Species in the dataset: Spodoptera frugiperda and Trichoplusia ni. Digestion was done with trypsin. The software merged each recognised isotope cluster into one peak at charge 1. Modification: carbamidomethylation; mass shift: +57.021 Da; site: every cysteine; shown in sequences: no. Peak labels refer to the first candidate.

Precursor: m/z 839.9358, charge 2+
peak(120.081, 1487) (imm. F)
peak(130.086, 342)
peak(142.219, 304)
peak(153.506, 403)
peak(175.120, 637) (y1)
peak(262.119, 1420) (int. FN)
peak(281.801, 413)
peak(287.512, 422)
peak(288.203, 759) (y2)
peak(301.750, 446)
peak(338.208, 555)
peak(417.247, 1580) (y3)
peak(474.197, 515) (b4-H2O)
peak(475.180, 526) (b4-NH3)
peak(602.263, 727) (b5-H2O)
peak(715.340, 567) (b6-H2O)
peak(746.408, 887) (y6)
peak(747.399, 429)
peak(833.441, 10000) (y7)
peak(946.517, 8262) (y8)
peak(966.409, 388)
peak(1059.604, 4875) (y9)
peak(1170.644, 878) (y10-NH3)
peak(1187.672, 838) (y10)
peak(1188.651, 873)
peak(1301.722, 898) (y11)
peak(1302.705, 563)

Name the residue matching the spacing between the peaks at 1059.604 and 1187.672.
With a residue mass of 128.059, glutamine (Q) matches the gap of 128.068.

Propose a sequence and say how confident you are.
ETFNQLISTLDEIR 99%

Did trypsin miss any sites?
Missed cleavages: none.

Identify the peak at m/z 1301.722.
Identity of m/z 1301.722: y11 - the last 11 residues (NQLISTLDEIR), charge 1+.